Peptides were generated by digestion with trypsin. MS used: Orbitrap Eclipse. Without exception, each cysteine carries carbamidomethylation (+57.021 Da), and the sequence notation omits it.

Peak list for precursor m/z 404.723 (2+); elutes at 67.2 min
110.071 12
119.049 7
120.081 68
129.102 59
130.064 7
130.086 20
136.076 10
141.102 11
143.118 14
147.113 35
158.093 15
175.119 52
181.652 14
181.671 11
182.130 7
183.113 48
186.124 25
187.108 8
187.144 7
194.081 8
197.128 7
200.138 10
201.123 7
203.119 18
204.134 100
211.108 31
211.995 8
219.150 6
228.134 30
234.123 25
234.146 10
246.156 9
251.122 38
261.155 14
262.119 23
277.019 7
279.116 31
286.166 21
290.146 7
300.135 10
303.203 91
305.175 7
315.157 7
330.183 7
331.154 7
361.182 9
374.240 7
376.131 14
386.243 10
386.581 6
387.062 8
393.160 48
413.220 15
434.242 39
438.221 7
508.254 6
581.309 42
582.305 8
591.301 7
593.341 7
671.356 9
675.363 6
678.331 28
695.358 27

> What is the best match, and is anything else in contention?
LNFMVGK
Confidence: 99%
Next best: none

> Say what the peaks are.
immonium F 120.081; y1-H2O 129.102; y1-NH3 130.086; y1 147.113; y2-H2O 186.124; y2-NH3 187.108; a2 200.138; y2 204.134; b2-NH3 211.108; b2 228.134; internal NF-CO 234.123; internal FM-CO 251.122; internal NF 262.119; internal FM 279.116; y3 303.203; internal NFM 393.160; y4 434.242; y5 581.309; y6-NH3 678.331; y6 695.358

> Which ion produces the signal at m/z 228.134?
Identity of m/z 228.134: b2 - the first 2 residues (LN), charge 1+.

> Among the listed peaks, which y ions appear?
y1, y2, y3, y4, y5 and y6.

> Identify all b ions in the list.
b2.